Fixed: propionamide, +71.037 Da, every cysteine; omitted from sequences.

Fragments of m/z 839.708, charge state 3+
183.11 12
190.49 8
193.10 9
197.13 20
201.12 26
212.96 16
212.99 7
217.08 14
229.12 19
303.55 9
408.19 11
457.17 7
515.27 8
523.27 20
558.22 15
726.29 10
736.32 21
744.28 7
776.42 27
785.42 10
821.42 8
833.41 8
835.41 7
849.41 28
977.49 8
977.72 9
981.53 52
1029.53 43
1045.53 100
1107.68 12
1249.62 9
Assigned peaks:
408.19: y3 +NM(ox)K
736.32: y6 +NVD
849.41: y7 +L
1045.53: y9 +PV
523.27: y9 2+
229.12: b2 +EV
981.53: y9-CH4SO
457.17: b4-H2O
558.22: b5-H2O
201.12: a2
197.13: internal PV
217.08: internal DT
Candidate peptides: {"EVMDTWTNQM(ox)GYPVLNVDNM(ox)K": 0.90}
Mods: oxidation on M10 and oxidation on M20
Elemental formula: C107H165N27O37S3
Calculated mass: 2516.1022 Da
Intensity explained: 59%
Source protein: Glutamyl aminopeptidase (ENPEP, Q32LQ0)
Location: 535-555
Protein's organism: Bos taurus
Precursor neutral mass: 2516.102 Da
Order taken from the database: E1-V2, M3-Y12, P13-V14, N16-D18, N19-K21

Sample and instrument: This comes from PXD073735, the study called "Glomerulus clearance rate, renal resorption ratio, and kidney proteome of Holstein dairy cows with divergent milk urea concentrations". The sample analysed here came from Bos taurus. Sample conditions: strain: German Holstein; material: kidney cortex and medulla; medium: total mixed ration, 15% crude protein. Proteins were proteolysed with trypsin. Run on Q Exactive HF.